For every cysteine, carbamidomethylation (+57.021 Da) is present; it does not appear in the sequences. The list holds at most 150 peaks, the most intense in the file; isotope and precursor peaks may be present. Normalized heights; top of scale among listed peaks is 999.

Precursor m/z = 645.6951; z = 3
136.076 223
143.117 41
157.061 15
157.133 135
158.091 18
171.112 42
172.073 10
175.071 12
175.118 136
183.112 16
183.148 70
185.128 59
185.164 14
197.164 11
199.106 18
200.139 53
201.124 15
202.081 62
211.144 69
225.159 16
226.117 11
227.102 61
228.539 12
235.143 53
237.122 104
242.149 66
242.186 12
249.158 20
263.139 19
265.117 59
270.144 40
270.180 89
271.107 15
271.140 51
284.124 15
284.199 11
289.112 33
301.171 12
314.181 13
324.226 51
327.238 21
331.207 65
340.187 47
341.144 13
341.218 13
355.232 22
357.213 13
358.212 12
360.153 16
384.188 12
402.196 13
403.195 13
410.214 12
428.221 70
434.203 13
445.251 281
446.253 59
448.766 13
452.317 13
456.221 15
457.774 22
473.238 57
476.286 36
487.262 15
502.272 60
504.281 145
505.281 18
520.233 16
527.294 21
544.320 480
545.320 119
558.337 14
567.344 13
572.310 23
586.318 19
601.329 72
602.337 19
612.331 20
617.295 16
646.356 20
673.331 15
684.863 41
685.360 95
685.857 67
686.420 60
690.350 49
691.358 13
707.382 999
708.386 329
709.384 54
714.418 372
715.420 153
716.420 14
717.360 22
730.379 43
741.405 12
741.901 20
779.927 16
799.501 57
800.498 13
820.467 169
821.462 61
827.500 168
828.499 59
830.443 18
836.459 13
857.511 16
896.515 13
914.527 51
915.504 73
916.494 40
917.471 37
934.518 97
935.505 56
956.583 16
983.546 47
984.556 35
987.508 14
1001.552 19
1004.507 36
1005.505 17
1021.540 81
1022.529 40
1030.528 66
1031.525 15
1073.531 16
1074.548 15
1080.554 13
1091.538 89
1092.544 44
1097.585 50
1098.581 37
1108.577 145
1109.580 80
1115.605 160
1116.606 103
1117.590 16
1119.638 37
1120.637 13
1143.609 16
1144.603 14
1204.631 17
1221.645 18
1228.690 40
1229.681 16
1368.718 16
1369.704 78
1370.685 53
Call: KLDFPIISSNIYVNGVR
ID confidence: 99%
Molecular formula: C89H143N23O25
Calculated monoisotopic mass: 1934.0625 Da
Mass error: +0.5 ppm
Intensity explained: 74%
Cleavages seen: 14 of 16
Protein match: 5'-nucleotidase C-terminal domain-containing protein (IGS65_002255, A0AAX1K3E7)
Protein's organism: Streptococcus mutans
Order not shown by the fragments: K1-L2, G15-V16
Peak assignments: 136.08 [immonium Y] | 157.06 [internal SS-H2O] | 158.09 [y1-NH3] | 172.07 [internal NG] | 175.07 [internal SS] | 175.12 [y1] | 183.11 [internal IS-H2O] | 183.15 [internal PI-CO] | 201.12 [internal IS] | 202.08 [internal SN] | 211.14 [internal PI] | 225.16 [b2-NH3] | 235.14 [internal YV-CO] | 242.19 [b2] | 263.14 [internal YV] | 271.14 [internal VNG] | 289.11 [internal SSN] | 301.17 [b5++] | 314.18 [y3-NH3] | 324.23 [internal PII] | 331.21 [y3] | 340.19 [b3-NH3] | 357.21 [b3] | 358.21 [internal FPI] | 360.15 [internal DFP] | 402.20 [internal ISSN] | 428.22 [y4-NH3] | 434.20 [internal YVNG] | 445.25 [y4] | 446.25 [y4 13C] | 448.77 [b8-H2O++] | 457.77 [b8++] | 473.24 [internal LDFP] | 476.29 [a4] | 502.27 [y9-H2O++] | 504.28 [b4] | 505.28 [b4 13C] | 527.29 [y5-NH3] | 544.32 [y5] | 545.32 [y5 13C] | 601.33 [b5] | 602.34 [b5 13C] | 612.33 [internal PIISSN] | 686.42 [a6] | 690.35 [y6-NH3] | 691.36 [y6-NH3 13C] | 707.38 [y6] | 708.39 [y6 13C] | 709.38 [y6 13C2] | 714.42 [b6] | 715.42 [b6 13C] | 716.42 [b6 13C2] | 799.50 [a7] | 800.50 [a7 13C] | 820.47 [y7] | 827.50 [b7] | 828.50 [b7 13C] | 896.52 [b8-H2O] | 914.53 [b8] | 917.47 [y8-NH3] | 934.52 [y8] | 983.55 [b9-H2O] | 984.56 [b9-H2O 13C] | 1001.55 [b9] | 1004.51 [y9-NH3] | 1005.51 [y9-NH3 13C] | 1021.54 [y9] | 1091.54 [y10-NH3] | 1092.54 [y10-NH3 13C] | 1097.59 [b10-H2O] | 1098.58 [b10-H2O 13C] | 1108.58 [y10] | 1109.58 [y10 13C] | 1115.61 [b10] | 1116.61 [b10 13C] | 1204.63 [y11-NH3] | 1221.65 [y11] | 1228.69 [b11]

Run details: Organism(s): Streptococcus mutans serotype C. Recorded for this sample: material: cytoplasmic membrane; medium: Terleckyj defined medium; genotype: sfp deletion. Enzymatic digestion was performed using trypsin. Instrument: Q Exactive HF.